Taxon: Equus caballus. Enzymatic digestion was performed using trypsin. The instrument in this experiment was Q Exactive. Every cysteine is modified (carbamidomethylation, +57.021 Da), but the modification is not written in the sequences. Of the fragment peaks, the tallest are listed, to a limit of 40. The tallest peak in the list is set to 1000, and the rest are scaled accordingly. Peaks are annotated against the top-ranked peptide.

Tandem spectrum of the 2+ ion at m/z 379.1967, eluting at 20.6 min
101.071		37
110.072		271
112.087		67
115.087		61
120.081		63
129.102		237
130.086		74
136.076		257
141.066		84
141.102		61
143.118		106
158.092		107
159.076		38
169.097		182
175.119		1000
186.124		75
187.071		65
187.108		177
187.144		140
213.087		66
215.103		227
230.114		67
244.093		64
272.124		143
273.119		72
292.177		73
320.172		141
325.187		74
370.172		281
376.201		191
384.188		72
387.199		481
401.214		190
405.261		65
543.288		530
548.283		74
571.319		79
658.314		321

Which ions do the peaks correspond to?
175.12 = y1 +R | 387.20 = y3 +PD | 543.29 = y5 +GV | 658.31 = y6 +D | 215.10 = b2 +VD | 272.12 = b3 +G | 158.09 = y1-NH3 | 273.12 = y2-NH3 | 370.17 = y3-NH3 | 187.11 = a2 | 213.09 = int(PD) | 112.09 = imm R-NH3

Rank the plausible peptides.
  VDGVPDR | 98%

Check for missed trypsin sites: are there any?
No site was missed.

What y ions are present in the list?
y1, y3, y5 and y6.

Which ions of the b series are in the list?
b2 and b3.